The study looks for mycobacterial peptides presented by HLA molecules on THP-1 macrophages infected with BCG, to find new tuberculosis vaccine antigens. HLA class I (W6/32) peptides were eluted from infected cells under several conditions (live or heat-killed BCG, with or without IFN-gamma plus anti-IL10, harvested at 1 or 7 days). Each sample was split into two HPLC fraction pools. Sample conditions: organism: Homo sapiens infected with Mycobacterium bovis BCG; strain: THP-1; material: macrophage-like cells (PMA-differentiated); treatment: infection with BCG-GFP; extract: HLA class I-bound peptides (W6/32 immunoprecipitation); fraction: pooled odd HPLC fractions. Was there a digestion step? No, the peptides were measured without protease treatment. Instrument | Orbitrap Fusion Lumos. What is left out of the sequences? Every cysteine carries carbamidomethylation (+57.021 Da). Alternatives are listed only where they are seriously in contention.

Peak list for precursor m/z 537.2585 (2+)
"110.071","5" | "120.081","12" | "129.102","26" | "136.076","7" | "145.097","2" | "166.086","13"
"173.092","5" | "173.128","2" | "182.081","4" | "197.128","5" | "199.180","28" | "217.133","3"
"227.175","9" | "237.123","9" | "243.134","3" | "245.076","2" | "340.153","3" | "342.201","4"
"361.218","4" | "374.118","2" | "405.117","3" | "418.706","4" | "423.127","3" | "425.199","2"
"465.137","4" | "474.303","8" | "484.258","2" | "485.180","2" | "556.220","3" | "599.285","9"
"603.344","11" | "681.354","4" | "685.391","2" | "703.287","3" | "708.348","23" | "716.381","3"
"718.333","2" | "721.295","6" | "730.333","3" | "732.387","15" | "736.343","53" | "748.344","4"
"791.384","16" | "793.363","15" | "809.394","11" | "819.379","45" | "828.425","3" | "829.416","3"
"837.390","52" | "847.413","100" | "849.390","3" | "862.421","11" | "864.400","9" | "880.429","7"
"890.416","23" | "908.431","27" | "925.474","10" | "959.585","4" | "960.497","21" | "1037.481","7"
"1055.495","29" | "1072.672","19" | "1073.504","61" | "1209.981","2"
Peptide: (-17.03)-QLKMDHTAF, 0.99
Elemental formula: C48H72N12O14S; Theoretical neutral mass: 1072.5012 Da; Mass error: +1.2 ppm; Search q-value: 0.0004; From protein: Alpha-protein kinase 2 (ALPK2, Q86TB3); Position in protein: 1380-1388; Order taken from the database: Q1-L2
Interpreted peaks:
ion	m/z
immonium H	110.071
immonium F	120.081
y1+	166.086
a2+	197.128
y2+	237.123
y7++	425.199
b4+	484.258
internal-MDHT	485.180
b5+	599.285
y6-H2O+	703.287
a6+	708.348
b6-H2O+	718.333
y6+	721.295
b6+	736.343
a7+	809.394
b7-H2O+	819.379
b7+	837.390
y7+	849.390
a8+	880.429
b8-H2O+	890.416
b8+	908.431
precursor+	1073.504